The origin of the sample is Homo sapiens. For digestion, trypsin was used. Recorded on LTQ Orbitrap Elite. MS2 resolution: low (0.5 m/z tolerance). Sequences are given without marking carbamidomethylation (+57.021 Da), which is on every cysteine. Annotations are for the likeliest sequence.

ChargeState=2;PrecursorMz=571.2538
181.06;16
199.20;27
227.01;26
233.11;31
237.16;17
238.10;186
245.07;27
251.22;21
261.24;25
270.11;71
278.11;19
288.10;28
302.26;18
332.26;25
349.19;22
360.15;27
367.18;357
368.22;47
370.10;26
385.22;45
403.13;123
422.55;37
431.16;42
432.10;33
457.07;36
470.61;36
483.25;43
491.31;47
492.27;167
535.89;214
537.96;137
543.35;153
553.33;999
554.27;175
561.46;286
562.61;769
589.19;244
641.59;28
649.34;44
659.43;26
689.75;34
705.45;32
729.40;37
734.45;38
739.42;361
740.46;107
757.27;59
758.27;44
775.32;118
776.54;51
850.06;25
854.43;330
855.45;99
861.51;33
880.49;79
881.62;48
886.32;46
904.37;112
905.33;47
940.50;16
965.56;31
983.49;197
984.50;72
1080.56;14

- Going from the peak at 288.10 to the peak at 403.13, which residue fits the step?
  They sit 115.03 apart, and that matches aspartate (D) (residue mass 115.03).

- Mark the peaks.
  181.06 [y1 +R[Label:13C(6)]]; 238.10 [y2 +G]; 367.18 [y3 +E]; 553.33 [y4 +W]; 739.42 [y5 +W]; 854.43 [y6 +D]; 983.49 [y7 +E]; 492.27 [y7(2+)]; 535.89 [y8(2+) +S]; 288.10 [b3 +ASE]; 403.13 [b4 +D]; 589.19 [b5 +W]; 775.32 [b6 +W]; 904.37 [b7 +E]; 349.19 [y3-18]; 270.11 [b3-18]; 385.22 [b4-18]; 757.27 [b6-18]; 886.32 [b7-18]; 562.61 [parent-18(2+)]; 368.22 [y3 isotope]; 554.27 [y4 isotope]; 740.46 [y5 isotope]; 855.45 [y6 isotope]; 905.33 [b7 isotope]; 984.50 [y7 isotope]

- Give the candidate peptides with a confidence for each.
  - ASEDWWEGR[Label:13C(6)]: 0.99